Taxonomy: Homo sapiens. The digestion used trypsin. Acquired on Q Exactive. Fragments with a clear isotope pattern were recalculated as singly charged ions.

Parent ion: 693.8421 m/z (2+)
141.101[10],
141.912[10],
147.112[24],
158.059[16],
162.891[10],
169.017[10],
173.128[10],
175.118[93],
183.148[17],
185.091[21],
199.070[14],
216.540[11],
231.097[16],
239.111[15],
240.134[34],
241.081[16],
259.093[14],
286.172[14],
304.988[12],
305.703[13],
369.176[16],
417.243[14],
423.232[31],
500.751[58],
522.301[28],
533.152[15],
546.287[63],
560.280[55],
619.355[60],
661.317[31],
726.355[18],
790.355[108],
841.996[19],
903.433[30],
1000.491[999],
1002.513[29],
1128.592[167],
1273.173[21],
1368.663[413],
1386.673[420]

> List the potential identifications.
EEKPIEDEIER (0.99)

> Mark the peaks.
y8 at 1000.491, precursor at 1386.673, y9 at 1128.592, y6 at 790.355, y1 at 175.118, y4 at 546.287, y8++ at 500.751, y5 at 661.317, y7 at 903.433, b6 at 726.355, a2 at 231.097, b2-H2O at 241.081, b3-H2O at 369.176, y3 at 417.243, b2 at 259.093

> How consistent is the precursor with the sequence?
Theoretical m/z 693.8410; mass error +1.6 ppm.